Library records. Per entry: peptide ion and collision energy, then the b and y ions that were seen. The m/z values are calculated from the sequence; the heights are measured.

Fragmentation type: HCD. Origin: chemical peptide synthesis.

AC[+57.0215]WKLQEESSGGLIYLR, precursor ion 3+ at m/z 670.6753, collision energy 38
791.48|100 (y(7))
175.12|85 (y(1))
564.35|77 (y(4))
451.27|72 (y(3))
878.51|69 (y(8))
965.54|68 (y(9))
232.08|63 (b(2))
734.46|47 (y(6))
1094.58|20 (y(10))
1223.63|17 (y(11))
659.33|15 (b(5))
787.39|10 (b(6))
288.20|10 (y(2))
418.15|9 (b(3))
916.43|7 (b(7))
1351.69|7 (y(12))
1464.77|6 (y(13))

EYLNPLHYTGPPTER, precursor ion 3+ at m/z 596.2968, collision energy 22
634.33|100 (y(11)^2+)
691.35|33 (y(12)^2+)
747.89|25 (y(13)^2+)
691.84|25 (b(12)^2+)
656.34|11 (y(6))
300.16|10 (y(5)^2+)
599.31|8 (y(5))
529.26|8 (y(9)^2+)
293.11|8 (b(2))
757.38|4 (y(7))
585.80|3 (y(10)^2+)
328.67|3 (y(6)^2+)
920.45|3 (y(8))
406.20|1 (b(3))
520.24|1 (b(4))
829.42|1 (y(14)^2+)
1057.51|1 (y(9))
175.12|1 (y(1))
379.20|1 (y(7)^2+)
460.73|1 (y(8)^2+)
405.21|1 (y(3))
594.79|1 (b(10)^2+)
1188.57|1 (b(10))
566.28|1 (b(9)^2+)
1131.55|1 (b(9))
1267.64|1 (y(11))

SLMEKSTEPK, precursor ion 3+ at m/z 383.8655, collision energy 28
475.24|100 (y(8)^2+)
244.17|86 (y(2))
147.11|70 (y(1))
689.38|39 (y(6))
201.12|35 (b(2))
818.43|22 (y(7))
531.78|14 (y(9)^2+)
409.72|13 (y(7)^2+)
345.20|12 (y(6)^2+)
332.16|11 (b(3))
187.11|6 (y(3)^2+)

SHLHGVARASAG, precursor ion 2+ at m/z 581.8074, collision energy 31
825.43|100 (y(9))
225.10|73 (b(2))
338.18|63 (b(3))
688.37|59 (y(8))
938.52|45 (y(10))
469.76|20 (y(10)^2+)
413.22|15 (y(9)^2+)
475.24|12 (b(4))
538.29|10 (y(11)^2+)
532.26|5 (b(5))
631.35|5 (y(7))
508.77|3 (b(10)^2+)

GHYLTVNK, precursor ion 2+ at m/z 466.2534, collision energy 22
737.42|100 (y(6))
195.09|97 (b(2))
574.36|32 (y(5))
358.15|31 (b(3))
261.16|16 (y(2))
147.11|15 (y(1))
461.27|12 (y(4))
437.74|12 (y(7)^2+)
671.35|11 (b(6))
785.39|10 (b(7))
471.24|9 (b(4))
572.28|8 (b(5))
360.22|4 (y(3))

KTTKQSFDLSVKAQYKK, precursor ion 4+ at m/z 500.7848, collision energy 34
147.11|100 (y(1))
637.37|79 (y(5))
590.34|59 (y(10)^2+)
532.83|54 (y(9)^2+)
476.28|51 (y(8)^2+)
765.46|46 (y(6))
230.15|43 (b(2))
624.68|35 (y(16)^3+)
707.39|34 (y(12)^2+)
383.23|31 (y(6)^2+)
275.21|30 (y(2))
438.27|29 (y(3))
951.56|22 (y(8))
331.20|21 (b(3))
663.87|19 (y(11)^2+)
771.42|18 (y(13)^2+)
566.33|17 (y(4))
468.74|16 (b(8)^2+)
557.31|15 (y(14)^3+)
432.77|14 (y(7)^2+)
459.29|14 (b(4))
864.53|14 (y(7))
618.68|13 (b(16)^3+)
319.19|12 (y(5)^2+)
213.13|10 (y(5)^3+)
591.00|9 (y(15)^3+)
835.47|8 (y(14)^2+)
618.34|7 (b(11)^2+)
568.80|6 (b(10)^2+)
936.48|5 (b(8))
1179.67|5 (y(10))
587.35|5 (b(5))
525.28|5 (b(9)^2+)
674.38|4 (b(6))
294.18|4 (b(5)^2+)
1064.65|4 (y(9))
1235.66|3 (b(11))
863.46|3 (b(15)^2+)
717.90|2 (b(13)^2+)
478.94|2 (b(13)^3+)
411.23|2 (b(7)^2+)
1136.59|2 (b(10))
337.70|2 (b(6)^2+)
442.92|2 (y(11)^3+)
455.26|2 (b(12)^3+)
283.67|1 (y(4)^2+)